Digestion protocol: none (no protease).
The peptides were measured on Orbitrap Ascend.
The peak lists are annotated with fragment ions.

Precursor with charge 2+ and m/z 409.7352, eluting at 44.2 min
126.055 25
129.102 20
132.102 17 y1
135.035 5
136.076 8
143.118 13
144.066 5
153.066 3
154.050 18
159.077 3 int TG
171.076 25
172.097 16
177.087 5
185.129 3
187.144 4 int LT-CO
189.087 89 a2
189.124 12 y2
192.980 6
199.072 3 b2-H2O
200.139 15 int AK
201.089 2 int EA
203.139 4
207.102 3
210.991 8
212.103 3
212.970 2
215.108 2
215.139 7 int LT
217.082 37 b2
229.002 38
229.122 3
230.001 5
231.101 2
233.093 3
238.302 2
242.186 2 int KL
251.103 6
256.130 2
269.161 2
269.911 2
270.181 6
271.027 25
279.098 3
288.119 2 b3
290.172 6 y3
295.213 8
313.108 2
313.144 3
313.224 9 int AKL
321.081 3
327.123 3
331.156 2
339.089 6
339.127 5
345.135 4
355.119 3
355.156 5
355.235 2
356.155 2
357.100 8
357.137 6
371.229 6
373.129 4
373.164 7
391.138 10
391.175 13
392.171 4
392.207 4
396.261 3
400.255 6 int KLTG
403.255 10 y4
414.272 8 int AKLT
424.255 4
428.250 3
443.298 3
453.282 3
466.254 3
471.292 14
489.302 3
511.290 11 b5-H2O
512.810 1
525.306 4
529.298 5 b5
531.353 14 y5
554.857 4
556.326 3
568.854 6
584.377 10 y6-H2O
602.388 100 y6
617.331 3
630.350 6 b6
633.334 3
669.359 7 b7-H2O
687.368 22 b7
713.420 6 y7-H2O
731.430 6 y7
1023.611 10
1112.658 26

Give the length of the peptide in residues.
The peptide is 8 residues long.

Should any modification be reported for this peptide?
Nope.

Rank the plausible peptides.
SEAKLTGI (confident, 99%)

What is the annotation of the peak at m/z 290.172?
The peak at m/z 290.172 comes from y3, that is, the last 3 residues (TGI), charge 1+.

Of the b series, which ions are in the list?
b2, b3, b5, b6 and b7.

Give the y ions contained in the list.
y1, y2, y3, y4, y5, y6 and y7.